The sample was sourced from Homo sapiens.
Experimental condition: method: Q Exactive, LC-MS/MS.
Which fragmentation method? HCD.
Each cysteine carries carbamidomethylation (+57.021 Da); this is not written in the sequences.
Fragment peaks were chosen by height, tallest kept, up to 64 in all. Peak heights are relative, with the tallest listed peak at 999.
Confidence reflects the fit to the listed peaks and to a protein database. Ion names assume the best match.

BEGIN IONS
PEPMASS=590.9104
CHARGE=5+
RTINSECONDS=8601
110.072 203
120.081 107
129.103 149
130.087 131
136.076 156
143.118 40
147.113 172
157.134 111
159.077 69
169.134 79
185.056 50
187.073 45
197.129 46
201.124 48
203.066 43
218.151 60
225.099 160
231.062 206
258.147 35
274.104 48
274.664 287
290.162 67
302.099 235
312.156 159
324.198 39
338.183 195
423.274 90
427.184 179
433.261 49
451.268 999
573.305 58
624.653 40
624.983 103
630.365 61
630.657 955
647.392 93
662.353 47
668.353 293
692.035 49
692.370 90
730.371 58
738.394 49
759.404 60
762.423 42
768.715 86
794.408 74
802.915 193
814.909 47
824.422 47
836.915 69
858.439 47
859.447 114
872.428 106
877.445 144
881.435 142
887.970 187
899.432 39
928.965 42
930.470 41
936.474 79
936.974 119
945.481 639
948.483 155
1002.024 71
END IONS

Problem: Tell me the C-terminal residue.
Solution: K, that is, lysine.

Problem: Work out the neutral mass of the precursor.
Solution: 2949.516 Da, where the mass equals 5 times (m/z − 1.00728).

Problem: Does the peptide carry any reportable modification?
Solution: Yes, deamidation on N11.

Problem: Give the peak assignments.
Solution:
- 147.11: y1 +K
- 218.15: y2 +A
- 759.40: y12++
- 802.92: y13++ +S
- 573.31: y14+++ +L
- 887.97: y15++ +G
- 945.48: y16++ +N[Deamidated]
- 630.66: y16+++
- 1002.02: y17++ +I
- 668.35: y17+++
- 692.04: y18+++ +A
- 730.37: y19+++ +D
- 768.72: y20+++ +D
- 225.10: b2 +HS
- 338.18: b3 +L
- 451.27: b4 +L
- 274.66: b5++ +P
- 647.39: b6 +V
- 324.20: b6++
- 762.42: b7 +D
- 877.45: b8 +D
- 948.48: b9 +A
- 129.10: y1-H2O
- 130.09: y1-NH3
- 201.12: y2-NH3
- 794.41: y13-NH3++
- 936.47: y16-H2O++
- 936.97: y16-NH3++
- 433.26: b4-H2O
- 930.47: b9-H2O
- 423.27: a4
- 159.08: int(DA-CO)
- 169.13: int(PV-CO)
- 187.07: int(DA)
- 197.13: int(PV)
- 203.07: int(DD-CO)
- 231.06: int(DD)
- 258.15: int(GLS)
- 302.10: int(DDA)
- 312.16: int(PVD)
- 427.18: int(PVDD)
- 110.07: immonium H
- 692.37: y18+++ M+1

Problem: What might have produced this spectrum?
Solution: {"HSLLPVDDAIN[Deamidated]GLSEEQRQLRQTMAK": "99%"}

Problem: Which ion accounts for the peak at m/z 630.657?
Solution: The signal at m/z 630.657 is annotated y16+++: the last 16 residues (NGLSEEQRQLRQTMAK), charge 3+.